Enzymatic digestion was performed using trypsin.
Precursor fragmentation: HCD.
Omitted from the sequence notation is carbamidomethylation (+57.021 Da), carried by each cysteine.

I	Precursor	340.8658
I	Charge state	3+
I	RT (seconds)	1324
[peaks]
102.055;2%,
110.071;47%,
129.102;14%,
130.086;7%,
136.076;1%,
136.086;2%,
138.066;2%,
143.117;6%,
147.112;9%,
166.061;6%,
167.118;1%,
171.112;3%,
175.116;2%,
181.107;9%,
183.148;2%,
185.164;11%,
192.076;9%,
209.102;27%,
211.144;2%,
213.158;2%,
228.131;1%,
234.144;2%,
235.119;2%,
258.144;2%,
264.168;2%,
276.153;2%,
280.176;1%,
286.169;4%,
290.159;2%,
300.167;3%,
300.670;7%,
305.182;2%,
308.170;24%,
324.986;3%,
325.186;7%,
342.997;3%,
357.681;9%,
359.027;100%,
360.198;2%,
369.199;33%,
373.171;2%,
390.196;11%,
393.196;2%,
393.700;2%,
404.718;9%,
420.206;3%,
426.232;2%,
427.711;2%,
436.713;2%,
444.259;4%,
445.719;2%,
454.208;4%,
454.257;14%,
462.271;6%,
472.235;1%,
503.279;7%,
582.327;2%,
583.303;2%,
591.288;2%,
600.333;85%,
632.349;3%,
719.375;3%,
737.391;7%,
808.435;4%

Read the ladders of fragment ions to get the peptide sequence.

The precursor ion (m/z 340.8658, charge 3+) has a neutral mass of 1019.576 Da.

Stepping through the y ions from the C-terminus, beginning from water plus a proton (19.018):
y1 147.112: +128.094 = K
y2 276.153: +129.041 = E
y3 390.196: +114.043 = N
y4 503.279: +113.083 = L/I
y5 600.333: +97.054 = P
y6 737.391: +137.058 = H
y7 808.435: +71.044 = A
Step from the last y ion to MH+: 212.15 = a gap that could be L/I + V

Together the steps give {212.15}AHPLNEK, with each open stretch written as its mass. L is written for L/I.

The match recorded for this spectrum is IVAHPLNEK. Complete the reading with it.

212.15 = IV (calculated 212.152)
Peptide mass: 1019.576 Da (calculated).

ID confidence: high, 99%
Peak annotations: 102.06: imm. E | 110.07: imm. H | 129.10: y1-18 | 130.09: y1-17 | 143.12: internal VA-28 | 147.11: y1 | 171.11: internal VA | 181.11: internal AH-28 | 183.15: internal PL-28 | 185.16: a2 | 209.10: internal AH | 211.14: internal PL | 213.16: b2 | 228.13: internal LN | 235.12: internal HP | 258.14: y2-18 | 276.15: y2 | 300.67: y5^2 | 308.17: internal VAH | 325.19: internal PLN | 360.20: y6-18^2 | 369.20: y6^2 | 373.17: y3-17 | 390.20: y3 | 404.72: y7^2 | 503.28: y4 | 582.33: y5-18 | 583.30: y5-17 | 600.33: y5 | 719.38: y6-18 | 737.39: y6 | 808.44: y7